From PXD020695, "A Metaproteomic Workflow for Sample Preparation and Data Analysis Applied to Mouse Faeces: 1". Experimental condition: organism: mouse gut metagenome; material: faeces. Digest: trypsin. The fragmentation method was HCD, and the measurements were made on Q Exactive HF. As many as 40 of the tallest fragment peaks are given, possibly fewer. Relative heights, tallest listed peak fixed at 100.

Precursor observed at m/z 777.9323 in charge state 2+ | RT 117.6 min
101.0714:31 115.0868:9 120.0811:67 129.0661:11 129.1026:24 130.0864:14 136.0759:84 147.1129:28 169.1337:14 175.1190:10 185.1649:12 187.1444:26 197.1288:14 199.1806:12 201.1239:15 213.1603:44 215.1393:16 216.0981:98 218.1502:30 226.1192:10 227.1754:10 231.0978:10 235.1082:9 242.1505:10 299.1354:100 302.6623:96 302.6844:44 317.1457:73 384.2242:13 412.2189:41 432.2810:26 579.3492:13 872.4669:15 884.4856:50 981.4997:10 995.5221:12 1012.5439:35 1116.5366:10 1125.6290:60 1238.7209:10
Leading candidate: TNTILQSAFFTLAK [very high, 99%]
Modified residues: none | Error: +3.0 ppm | Share of listed intensity explained: 67% | Backbone bonds with an ion: 9 of 13 | Neutral mass: 1553.850 Da
Assignments: Imm-Q 101.0714, Imm-F 120.0811, y1-H2O 129.1026, y1-NH3 130.0864, y1 147.1129, internal TI-CO 187.1444, internal TI-H2O 197.1288, internal IL-CO 199.1806, y2-NH3 201.1239, internal TI 215.1393, b2 216.0981, y2 218.1502, internal IL 227.1754, internal LQ 242.1505, b3-H2O 299.1354, b3 317.1457, b4-H2O 412.2189, y4 432.2810, y5 579.3492, y8 884.4856, y9-NH3 995.5221, y9 1012.5439, y10 1125.6290, y11 1238.7209